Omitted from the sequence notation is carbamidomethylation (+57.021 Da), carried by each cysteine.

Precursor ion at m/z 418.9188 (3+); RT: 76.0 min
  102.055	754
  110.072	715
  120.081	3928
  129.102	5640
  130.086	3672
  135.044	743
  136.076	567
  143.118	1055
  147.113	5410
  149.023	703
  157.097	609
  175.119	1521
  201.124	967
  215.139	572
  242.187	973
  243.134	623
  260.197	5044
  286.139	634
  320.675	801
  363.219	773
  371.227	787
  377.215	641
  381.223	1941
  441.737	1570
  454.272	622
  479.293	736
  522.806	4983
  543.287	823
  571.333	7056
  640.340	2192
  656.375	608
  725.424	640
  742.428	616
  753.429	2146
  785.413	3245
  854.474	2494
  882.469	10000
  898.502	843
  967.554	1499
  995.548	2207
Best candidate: IPSLRGELELK
Posterior probability: 0.99
Monoisotopic mass: 1253.7343 Da; Mass error: +0.2 ppm; Share of listed intensity explained: 59%; Bonds covered: 6 of 10; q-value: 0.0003
Assignments: 147.113 is y1 +K | 260.197 is y2 +L | 479.293 is y8^2 | 522.806 is y9^2 +S | 571.333 is y10^2 +P | 381.223 is y10^3 | 753.429 is b7 | 377.215 is b7^2 | 995.548 is b9 +LE | 129.102 is y1-18 | 130.086 is y1-17 | 242.187 is y2-18 | 371.227 is y3-18 | 967.554 is a9 | 201.124 is internal SL | 215.139 is internal EL-28 | 243.134 is internal EL | 640.340 is internal PSLRGE | 102.055 is E immonium

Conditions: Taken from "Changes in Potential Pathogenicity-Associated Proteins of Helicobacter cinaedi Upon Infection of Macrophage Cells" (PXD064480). Sample organism: Helicobacter cinaedi CCUG 18818 = ATCC BAA-847. Sample conditions: strain: ATCC BAA-847. Proteins were digested with trypsin. The mass spectrometer used for acquisition was Q Exactive HF.